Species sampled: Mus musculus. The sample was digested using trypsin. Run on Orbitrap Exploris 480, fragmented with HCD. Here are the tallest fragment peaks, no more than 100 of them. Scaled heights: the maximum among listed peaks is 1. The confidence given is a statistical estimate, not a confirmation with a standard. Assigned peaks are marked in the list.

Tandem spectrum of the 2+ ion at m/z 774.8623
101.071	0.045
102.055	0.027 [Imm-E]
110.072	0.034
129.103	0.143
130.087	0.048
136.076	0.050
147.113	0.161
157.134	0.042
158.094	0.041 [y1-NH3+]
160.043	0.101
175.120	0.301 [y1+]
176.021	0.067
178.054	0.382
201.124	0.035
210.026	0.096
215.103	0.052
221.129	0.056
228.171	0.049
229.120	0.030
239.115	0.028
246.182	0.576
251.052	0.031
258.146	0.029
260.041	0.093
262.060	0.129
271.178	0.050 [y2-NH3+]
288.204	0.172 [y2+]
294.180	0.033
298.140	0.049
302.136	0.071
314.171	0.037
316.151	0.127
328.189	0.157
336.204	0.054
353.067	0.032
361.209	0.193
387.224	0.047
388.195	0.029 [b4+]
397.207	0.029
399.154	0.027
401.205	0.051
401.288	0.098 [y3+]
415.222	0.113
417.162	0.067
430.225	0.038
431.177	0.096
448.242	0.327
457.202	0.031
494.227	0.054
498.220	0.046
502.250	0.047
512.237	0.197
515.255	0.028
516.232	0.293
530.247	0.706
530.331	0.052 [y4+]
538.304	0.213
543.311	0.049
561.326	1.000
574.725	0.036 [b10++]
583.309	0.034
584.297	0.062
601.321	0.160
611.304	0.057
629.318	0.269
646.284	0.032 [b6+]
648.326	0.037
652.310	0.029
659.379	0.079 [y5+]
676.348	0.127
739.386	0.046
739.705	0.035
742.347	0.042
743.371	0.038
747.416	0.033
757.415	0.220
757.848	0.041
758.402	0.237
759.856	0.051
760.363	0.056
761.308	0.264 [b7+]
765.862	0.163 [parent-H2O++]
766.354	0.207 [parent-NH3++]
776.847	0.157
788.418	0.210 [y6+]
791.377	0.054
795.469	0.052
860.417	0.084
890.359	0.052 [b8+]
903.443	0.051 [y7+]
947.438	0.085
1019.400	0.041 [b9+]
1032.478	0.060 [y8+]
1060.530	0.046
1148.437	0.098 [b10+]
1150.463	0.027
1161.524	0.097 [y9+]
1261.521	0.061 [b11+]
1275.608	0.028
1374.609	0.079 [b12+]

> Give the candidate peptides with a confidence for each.
SSGREEDEEELLR - near certain, 99%

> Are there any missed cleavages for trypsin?
It contains 1, located after R4.

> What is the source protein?
Actin-binding LIM protein 1 (Ablim1, Q8K4G5), residues 670 to 682.